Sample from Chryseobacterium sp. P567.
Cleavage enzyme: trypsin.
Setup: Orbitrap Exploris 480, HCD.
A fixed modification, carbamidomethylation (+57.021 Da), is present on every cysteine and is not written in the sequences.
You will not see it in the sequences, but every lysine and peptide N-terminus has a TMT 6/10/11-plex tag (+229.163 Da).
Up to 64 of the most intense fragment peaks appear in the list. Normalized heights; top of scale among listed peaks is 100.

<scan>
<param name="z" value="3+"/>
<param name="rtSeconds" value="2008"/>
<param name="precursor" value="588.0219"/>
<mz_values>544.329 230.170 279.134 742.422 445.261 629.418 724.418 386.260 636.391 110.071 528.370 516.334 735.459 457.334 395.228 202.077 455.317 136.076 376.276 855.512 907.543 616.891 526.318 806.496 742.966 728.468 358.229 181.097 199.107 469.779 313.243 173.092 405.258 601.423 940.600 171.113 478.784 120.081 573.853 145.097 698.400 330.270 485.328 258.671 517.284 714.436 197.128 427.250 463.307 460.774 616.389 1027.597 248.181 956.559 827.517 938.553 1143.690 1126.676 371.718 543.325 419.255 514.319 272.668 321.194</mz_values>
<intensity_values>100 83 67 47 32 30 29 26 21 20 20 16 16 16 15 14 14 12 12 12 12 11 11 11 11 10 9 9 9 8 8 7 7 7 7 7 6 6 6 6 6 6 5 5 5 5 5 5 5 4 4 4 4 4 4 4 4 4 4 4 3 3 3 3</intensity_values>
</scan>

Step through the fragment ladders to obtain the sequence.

With a charge of 3+, the precursor at m/z 588.0219 amounts to 1761.044 Da as a neutral molecule.

The y series goes from the C-terminus, and its starting value is water plus a proton (19.018):
y2 279.134: +260.116 = perhaps L/I + M(+15.99), or P + Y (order unknown)
y3 636.391: +357.257 = K(+229.16)
y4 735.459: +99.068 = V
y5 806.496: +71.037 = A
y6 907.543: +101.047 = T
MH+ minus the last y ion: 854.51 = an unresolved gap

Reading from the N-terminal end, the b series starts at a proton (1.007):
b1 358.229: +357.222 = Q with the terminal +229.16
b2 445.261: +87.032 = S
b3 544.329: +99.068 = V
b5 742.422: +198.093 = perhaps P + T (order unknown)
b6 855.512: +113.090 = L/I
b7 956.559: +101.047 = T
b8 1027.597: +71.038 = A

From these steps alone: QSV[198.093]LTAVK[260.116]. Each L may be isoleucine.

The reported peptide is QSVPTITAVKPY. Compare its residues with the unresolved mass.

198.093 Da is PT, whose residues add up to 198.100.
260.116 Da is PY, whose residues add up to 260.116.
Calculated mass 1761.044 Da; observed 1761.044 Da.

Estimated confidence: almost certain
Ions assigned:
m/z 279.134: y2 +PY
m/z 636.391: y3 +K
m/z 735.459: y4 +V
m/z 806.496: y5 +A
m/z 907.543: y6 +T
m/z 358.229: b1 +Q
m/z 445.261: b2 +S
m/z 544.329: b3 +V
m/z 742.422: b5 +PT
m/z 855.512: b6 +I
m/z 956.559: b7 +T
m/z 1027.597: b8 +A
m/z 427.250: b2-H2O
m/z 526.318: b3-H2O
m/z 724.418: b5-H2O
m/z 938.553: b7-H2O
m/z 516.334: a3
m/z 714.436: a5
m/z 827.517: a6
m/z 145.097: int TA-CO
m/z 171.113: int AV
m/z 173.092: int TA
m/z 181.097: int PT-H2O
m/z 197.128: int VP
m/z 199.107: int PT
m/z 455.317: int KP
m/z 457.334: int VK
m/z 528.370: int AVK
m/z 629.418: int TAVK
m/z 136.076: imm Y
m/z 230.170: whole tag